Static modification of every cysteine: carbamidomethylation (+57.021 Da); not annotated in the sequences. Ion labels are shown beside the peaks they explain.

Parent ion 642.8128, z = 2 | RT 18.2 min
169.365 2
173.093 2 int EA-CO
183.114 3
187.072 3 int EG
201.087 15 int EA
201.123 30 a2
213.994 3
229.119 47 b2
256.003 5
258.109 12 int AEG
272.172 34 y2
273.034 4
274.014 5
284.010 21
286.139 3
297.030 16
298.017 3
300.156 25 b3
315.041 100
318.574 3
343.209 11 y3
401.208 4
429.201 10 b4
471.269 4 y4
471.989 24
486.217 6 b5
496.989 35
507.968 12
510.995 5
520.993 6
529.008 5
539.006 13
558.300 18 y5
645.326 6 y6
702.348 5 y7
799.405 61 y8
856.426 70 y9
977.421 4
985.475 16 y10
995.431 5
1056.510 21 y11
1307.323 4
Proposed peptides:
1) VEAEGPGSSQAPR - 99%
PTMs: none
Molecular formula: C52H85N17O21
Monoisotopic mass: 1283.6106 Da
Organism: Homo sapiens
Observed mass: 1283.611 Da
Residues whose order the peaks leave open: V1-E2, P12-R13

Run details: organism=Homo sapiens. The spectra were recorded with HCD fragmentation.